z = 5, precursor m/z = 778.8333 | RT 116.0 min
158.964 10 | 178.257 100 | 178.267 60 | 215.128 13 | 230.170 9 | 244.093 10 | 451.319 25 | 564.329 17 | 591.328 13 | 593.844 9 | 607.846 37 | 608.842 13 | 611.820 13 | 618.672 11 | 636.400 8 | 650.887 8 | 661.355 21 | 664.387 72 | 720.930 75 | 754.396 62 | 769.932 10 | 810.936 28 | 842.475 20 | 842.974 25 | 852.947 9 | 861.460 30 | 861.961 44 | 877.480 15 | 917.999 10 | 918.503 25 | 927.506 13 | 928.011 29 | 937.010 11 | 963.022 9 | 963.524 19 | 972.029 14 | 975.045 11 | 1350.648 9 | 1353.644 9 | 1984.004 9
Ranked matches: {"[+304.2071]-IRVENPNSLLDQSTALLTLWVDREGENAK[+304.2071]": 0.99}
PTMs: a TMTpro tag on the N-terminus and a TMTpro tag on K29
Monoisotopic mass: 3889.1195 Da
Matched intensity: 63%
Cleavages seen: 14 of 28
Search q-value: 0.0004
From protein: Ankyrin-1 (Ank1, Q02357)
Position in protein: 1431-1459
Taxon: Mus musculus
Order not shown by the fragments: I1-N7, D11-Q12, S13-A15, D22-E26, N27-A28
Identified fragments: 244.093 -> internal EN | 451.319 -> y(1) | 564.329 -> b(7)^2 | 607.846 -> b(8)^2 | 611.820 -> y(8)^2 | 636.400 -> y(3) | 661.355 -> y(9)^2 | 664.387 -> b(9)^2 | 720.930 -> b(10)^2 | 754.396 -> y(10)^2 | 769.932 -> b(11)-NH3^2 | 810.936 -> y(11)^2 | 842.475 -> b(12)^2 | 842.974 -> b(12)^2 isotope | 852.947 -> y(12)-NH3^2 | 861.460 -> y(12)^2 | 861.961 -> y(12)^2 isotope | 877.480 -> b(13)-NH3^2 | 917.999 -> y(13)^2 | 927.506 -> b(14)-H2O^2 | 963.022 -> b(15)-H2O^2 | 963.524 -> b(15)-NH3^2 | 972.029 -> b(15)^2

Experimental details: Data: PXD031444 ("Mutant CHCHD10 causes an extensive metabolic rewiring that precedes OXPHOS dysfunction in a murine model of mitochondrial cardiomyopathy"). The sample originates from Mus musculus. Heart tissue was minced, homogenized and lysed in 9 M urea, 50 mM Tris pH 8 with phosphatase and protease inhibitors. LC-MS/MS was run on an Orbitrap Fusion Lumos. Proteolysis was carried out with trypsin. Instrument: Orbitrap Fusion Lumos, HCD.